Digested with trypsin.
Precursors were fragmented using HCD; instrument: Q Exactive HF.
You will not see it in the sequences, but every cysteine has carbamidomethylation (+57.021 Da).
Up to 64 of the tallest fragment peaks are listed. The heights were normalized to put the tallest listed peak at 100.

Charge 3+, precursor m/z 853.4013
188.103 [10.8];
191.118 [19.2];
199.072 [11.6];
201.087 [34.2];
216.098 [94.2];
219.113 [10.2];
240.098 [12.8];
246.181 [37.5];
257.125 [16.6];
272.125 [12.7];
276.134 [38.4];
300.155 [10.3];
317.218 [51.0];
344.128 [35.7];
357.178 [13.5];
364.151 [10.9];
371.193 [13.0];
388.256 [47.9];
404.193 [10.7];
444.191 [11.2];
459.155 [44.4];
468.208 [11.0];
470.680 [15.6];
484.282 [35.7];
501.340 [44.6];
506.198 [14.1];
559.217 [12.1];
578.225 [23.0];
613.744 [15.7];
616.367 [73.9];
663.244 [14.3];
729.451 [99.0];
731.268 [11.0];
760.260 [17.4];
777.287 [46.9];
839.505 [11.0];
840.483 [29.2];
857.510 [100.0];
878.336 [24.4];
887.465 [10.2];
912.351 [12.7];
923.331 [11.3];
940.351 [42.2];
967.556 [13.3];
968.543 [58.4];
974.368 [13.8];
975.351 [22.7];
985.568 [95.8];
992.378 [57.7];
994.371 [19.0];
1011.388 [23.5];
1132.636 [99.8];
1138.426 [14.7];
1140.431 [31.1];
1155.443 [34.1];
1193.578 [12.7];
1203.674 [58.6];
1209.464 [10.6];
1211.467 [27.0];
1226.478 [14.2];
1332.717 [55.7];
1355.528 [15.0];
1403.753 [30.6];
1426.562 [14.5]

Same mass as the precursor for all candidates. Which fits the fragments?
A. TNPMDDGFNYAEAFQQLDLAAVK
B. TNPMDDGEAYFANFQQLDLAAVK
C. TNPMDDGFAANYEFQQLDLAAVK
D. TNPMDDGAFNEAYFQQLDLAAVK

The answer is A. How many b and y ions match? 22 for A, 14 for B, 15 for C and 14 for D.

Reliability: 0.99
Marked peaks:
y2 246.18
y3 317.22
y4 388.26
y5 501.34
y6 616.37
y7 729.45
y8 857.51
y9 985.57
y10 1132.64
y11 1203.67
y12 1332.72
y13 1403.75
b2 216.10
b4 444.19
b5 559.22
b7 731.27
b8 878.34
b9 992.38
b10 1155.44
b11 1226.48
b12 1355.53
b13 1426.56
y8-H2O 839.51
y8-NH3 840.48
y9-H2O 967.56
y9-NH3 968.54
y9-H2O^2 484.28
b2-NH3 199.07
b9-H2O 974.37
b9-NH3 975.35
a2 188.10
internal AF-CO 191.12
internal AE 201.09
internal AF 219.11
internal QQ 257.13
internal AEA 272.13
internal FQ 276.13
internal DLA 300.16
internal PMD 344.13
internal QLD 357.18
internal YAE 364.15
internal DLAA 371.19
internal FQQ 404.19
internal PMDD 459.16
internal PMDDGF 663.24